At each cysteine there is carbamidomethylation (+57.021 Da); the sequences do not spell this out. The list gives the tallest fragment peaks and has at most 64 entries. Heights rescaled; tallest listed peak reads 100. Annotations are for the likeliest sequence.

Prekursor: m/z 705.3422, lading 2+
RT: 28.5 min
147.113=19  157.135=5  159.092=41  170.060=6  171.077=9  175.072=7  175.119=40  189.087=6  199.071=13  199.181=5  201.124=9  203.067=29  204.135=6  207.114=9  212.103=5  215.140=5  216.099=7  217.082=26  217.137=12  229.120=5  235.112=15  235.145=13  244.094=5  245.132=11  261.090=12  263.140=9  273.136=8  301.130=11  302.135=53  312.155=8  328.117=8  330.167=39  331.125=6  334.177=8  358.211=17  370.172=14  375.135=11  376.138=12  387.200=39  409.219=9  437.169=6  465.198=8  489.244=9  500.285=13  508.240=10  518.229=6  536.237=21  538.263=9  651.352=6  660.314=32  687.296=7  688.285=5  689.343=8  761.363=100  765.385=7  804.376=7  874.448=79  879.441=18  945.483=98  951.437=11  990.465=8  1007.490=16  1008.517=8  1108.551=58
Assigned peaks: y1 +R = 175.119, y3 +PD = 387.200, y4 +I = 500.285, y5 +C = 660.314, y6 +T = 761.363, y7 +I = 874.448, y8 +A = 945.483, y9 +Y = 1108.551, b2 +SD = 203.067, b3 +V = 302.135, b4 +Y = 465.198, b5 +A = 536.237, y3-NH3 = 370.172, b5-H2O = 518.229, a2 = 175.072, a5 = 508.240, internal IT = 215.140, internal VY-CO = 235.145, internal VY = 263.140, internal VYA = 334.177
ID: SDVYAITCIPDR - almost certain
Modified residues: only the fixed ones
Formula: C60H96N16O21S
Mass error: +3.0 ppm
Bond coverage: 9 of 11
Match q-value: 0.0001

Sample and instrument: Sample details: organism: Plasmodium falciparum; strain: NF54; extract: streptavidin pull-down of biotinylated proteins; method: nanoLC-MS/MS Orbitrap Exploris 480 DDA positive mode. The digestion used trypsin. Acquired with HCD fragmentation.